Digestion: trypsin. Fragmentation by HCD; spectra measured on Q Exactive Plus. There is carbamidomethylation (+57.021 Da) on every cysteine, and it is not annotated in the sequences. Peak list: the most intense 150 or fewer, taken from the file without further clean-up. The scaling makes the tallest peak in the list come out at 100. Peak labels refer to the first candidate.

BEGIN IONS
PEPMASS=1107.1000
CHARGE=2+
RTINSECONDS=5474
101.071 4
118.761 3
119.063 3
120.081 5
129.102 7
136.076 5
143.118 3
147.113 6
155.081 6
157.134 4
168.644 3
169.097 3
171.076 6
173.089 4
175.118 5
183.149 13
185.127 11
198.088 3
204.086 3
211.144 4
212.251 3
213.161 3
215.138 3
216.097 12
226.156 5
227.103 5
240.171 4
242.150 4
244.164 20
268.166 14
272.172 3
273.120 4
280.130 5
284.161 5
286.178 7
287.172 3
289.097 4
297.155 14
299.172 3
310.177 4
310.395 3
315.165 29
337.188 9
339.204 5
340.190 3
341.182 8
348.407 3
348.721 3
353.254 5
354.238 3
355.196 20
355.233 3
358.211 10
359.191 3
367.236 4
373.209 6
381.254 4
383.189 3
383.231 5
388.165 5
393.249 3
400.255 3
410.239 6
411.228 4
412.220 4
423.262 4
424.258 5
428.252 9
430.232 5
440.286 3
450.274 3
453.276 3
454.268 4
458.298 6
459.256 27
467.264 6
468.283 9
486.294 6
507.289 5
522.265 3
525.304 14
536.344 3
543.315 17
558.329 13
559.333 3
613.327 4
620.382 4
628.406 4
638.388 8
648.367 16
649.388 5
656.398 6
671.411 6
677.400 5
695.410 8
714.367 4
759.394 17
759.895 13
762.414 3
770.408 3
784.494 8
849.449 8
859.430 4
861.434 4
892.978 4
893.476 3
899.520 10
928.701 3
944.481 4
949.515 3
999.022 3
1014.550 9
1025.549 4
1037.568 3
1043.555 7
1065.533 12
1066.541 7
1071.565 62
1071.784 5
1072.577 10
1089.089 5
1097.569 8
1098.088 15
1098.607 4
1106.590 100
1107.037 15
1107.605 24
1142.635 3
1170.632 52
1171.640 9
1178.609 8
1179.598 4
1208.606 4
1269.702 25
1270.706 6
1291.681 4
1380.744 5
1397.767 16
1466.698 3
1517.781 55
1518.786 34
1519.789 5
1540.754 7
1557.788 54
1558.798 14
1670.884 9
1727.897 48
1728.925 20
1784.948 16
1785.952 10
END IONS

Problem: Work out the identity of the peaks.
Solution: 101.07 Imm-Q; 129.10 y(1)-18; 147.11 y(1); 157.13 a(2); 185.13 b(2); 198.09 int. TN-18; 213.16 int. LV; 215.14 int. LT; 216.10 int. TN; 226.16 y(2)-18; 244.16 y(2); 268.17 b(3)-18; 286.18 b(3); 289.10 int. CQ; 297.16 int. VTN-18; 315.17 int. VTN; 341.18 y(3)-17; 355.20 b(4)-18; 358.21 y(3); 359.19 int. TSLG; 373.21 b(4); 388.17 int. CQV; 412.22 int. VTNP; 428.25 int. LVTN; 458.30 a(5); 459.26 y(4); 468.28 b(5)-18; 486.29 b(5); 525.30 b(6)-18; 543.32 b(6); 558.33 y(5); 559.33 y(5) M+1; 628.41 a(7); 638.39 b(7)-18; 656.40 b(7); 671.41 y(6); 770.41 y(14)-18^2; 784.49 y(7); 899.52 y(8); 944.48 b(9); 1014.55 y(9); 1025.55 b(10)-18; 1043.56 b(10); 1071.57 y(10); 1072.58 y(10) M+1; 1098.09 parent-18^2; 1142.64 b(11); 1170.63 y(11); 1171.64 y(11) M+1; 1269.70 y(12); 1270.71 y(12) M+1; 1380.74 y(13)-17; 1397.77 y(13); 1540.75 y(14)-17; 1557.79 y(14); 1558.80 y(14) M+1; 1670.88 y(15); 1727.90 y(16)

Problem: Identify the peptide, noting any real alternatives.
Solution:
1. ALTSLGICQVVGDDLLVTNPK | almost certain, 99%

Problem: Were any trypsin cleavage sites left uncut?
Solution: Missed cleavages: none.